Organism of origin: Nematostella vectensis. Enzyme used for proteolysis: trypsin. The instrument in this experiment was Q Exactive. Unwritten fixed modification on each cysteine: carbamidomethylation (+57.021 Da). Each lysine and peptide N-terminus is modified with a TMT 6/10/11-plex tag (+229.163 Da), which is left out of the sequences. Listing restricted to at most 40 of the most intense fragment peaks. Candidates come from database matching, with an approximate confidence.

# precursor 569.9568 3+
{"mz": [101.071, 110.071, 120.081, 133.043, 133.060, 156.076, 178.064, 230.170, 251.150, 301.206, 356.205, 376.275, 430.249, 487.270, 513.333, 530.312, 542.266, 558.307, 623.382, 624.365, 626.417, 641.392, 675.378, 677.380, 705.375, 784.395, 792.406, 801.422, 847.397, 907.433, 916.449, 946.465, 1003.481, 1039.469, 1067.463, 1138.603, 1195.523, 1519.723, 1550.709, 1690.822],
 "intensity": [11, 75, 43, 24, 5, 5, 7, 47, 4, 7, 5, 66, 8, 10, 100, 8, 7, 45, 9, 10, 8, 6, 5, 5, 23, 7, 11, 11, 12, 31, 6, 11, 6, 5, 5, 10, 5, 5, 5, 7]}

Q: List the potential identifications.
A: AEGAFSDCQHK
Match confidence: 0.99

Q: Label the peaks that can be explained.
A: 101.071 [Q immonium], 110.071 [H immonium], 120.081 [F immonium], 133.043 [C(cam) immonium], 230.170 [tag ion], 301.206 [b1], 376.275 [y1], 430.249 [b2], 487.270 [b3], 513.333 [y2], 530.312 [a4], 558.307 [b4], 623.382 [y3-H2O], 624.365 [y3-NH3], 641.392 [y3], 677.380 [a5], 705.375 [b5], 784.395 [y4-NH3], 792.406 [b6], 801.422 [y4], 907.433 [b7], 916.449 [y5], 1003.481 [y6], 1039.469 [a8], 1067.463 [b8], 1195.523 [b9]

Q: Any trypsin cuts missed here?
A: No site was missed.